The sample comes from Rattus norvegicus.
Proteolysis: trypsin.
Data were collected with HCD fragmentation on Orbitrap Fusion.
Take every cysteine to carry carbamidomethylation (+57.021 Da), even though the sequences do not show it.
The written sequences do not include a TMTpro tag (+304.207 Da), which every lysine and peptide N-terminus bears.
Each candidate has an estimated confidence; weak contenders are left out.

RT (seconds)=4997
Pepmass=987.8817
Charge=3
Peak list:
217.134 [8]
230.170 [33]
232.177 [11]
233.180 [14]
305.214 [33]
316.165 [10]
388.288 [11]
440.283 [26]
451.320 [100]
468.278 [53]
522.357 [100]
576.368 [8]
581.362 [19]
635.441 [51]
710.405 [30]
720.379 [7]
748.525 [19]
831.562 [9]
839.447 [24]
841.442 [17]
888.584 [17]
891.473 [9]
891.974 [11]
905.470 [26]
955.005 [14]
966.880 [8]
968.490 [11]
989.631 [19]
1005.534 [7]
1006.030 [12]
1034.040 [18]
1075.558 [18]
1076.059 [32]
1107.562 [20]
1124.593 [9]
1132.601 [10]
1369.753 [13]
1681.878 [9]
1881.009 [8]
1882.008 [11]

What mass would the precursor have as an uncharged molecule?
Evaluating 3 × (m/z − 1.00728) gives 2960.623 Da.

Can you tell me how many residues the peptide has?
Peptide length = 20 residues.

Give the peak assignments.
305.21  whole tag
316.17  int(PFA)
440.28  a1
451.32  y1
468.28  b1
522.36  y2
581.36  b2
635.44  y3
710.41  b3
720.38  b9++
748.53  y4
831.56  y5-CH4SO
839.45  b4
841.44  b11++
888.58  y6-CH4SO
905.47  b12++
955.01  b13++
968.49  b5
989.63  y7-CH4SO
1005.53  b14++
1006.03  b14++ 13C
1034.04  b15++
1107.56  b16++
1124.59  b6
1681.88  b11

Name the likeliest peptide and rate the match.
YLEEERPFAIEQVTGM[+15.9949]LLAK
Est. probability: 0.99

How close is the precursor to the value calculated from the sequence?
Calculation gives m/z 987.8799, hence an error of +1.8 ppm.